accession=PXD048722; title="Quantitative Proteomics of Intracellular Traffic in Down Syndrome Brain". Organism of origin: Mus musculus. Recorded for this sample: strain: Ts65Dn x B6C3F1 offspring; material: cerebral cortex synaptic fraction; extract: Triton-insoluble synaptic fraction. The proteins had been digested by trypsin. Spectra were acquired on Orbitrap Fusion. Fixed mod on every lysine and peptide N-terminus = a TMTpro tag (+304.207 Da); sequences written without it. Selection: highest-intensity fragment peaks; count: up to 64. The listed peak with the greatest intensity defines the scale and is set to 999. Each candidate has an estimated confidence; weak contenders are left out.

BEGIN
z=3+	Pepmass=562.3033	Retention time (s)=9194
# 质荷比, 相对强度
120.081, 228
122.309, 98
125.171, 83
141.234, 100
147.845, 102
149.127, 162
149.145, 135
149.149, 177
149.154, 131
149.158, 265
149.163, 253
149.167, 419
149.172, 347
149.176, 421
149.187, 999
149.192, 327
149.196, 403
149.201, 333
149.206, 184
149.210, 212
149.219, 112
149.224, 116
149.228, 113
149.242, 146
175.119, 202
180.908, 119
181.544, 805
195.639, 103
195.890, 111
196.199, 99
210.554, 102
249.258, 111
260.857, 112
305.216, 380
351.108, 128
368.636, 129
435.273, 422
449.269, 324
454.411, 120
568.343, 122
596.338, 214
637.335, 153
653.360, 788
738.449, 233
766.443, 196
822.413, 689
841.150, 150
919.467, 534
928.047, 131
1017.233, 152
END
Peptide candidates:
* GSFGLPGQSDFLR (confident)
Elemental formula: C70[13C]7H118N18[15N]2O22
Error: -1.4 ppm
Share of listed intensity explained: 36%
From protein: Membrane-associated phosphatidylinositol transfer protein 2 (Pitpnm2, Q6ZPQ6)
Protein positions: 1262-1274
Precursor neutral mass: 1683.888 Da
Order not shown by the fragments: G1-S2, G7-Q8, S9-D10, F11-L12
Fragment ions:
y1	175.119
y3	435.273
y5	637.335
y7	822.413
y8	919.467
b2	449.269
b3	596.338
b4	653.360
b5	766.443
a3	568.343
a5	738.449
Imm-F	120.081
whole tag	305.216